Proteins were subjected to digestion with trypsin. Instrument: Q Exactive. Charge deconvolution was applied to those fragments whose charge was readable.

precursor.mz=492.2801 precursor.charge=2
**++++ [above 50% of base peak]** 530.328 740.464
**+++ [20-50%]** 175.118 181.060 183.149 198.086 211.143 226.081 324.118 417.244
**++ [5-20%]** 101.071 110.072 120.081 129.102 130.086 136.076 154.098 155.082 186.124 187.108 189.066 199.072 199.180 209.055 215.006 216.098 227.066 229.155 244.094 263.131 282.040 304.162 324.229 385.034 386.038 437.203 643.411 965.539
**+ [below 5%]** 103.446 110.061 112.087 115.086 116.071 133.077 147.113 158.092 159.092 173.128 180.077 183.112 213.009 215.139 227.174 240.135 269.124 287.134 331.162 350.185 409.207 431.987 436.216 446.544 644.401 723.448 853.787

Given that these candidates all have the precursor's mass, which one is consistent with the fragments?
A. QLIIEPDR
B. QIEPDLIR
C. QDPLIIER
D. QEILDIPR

Option C, QDPLIIER.

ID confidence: 99%
Identified fragments: a(1) (101.07), imm R-NH3 (112.09), y(1)-NH3 (158.09), y(1) (175.12), PL-CO internal (183.15), LI-CO internal (199.18), PL internal (211.14), a(2) (216.10), b(2)-H2O (226.08), b(2)-NH3 (227.07), LI internal (227.17), b(2) (244.09), y(2)-NH3 (287.13), y(2) (304.16), b(3)-NH3 (324.12), PLI internal (324.23), y(3) (417.24), b(4)-H2O (436.22), b(4)-NH3 (437.20), y(4) (530.33), y(5) (643.41), y(6) (740.46)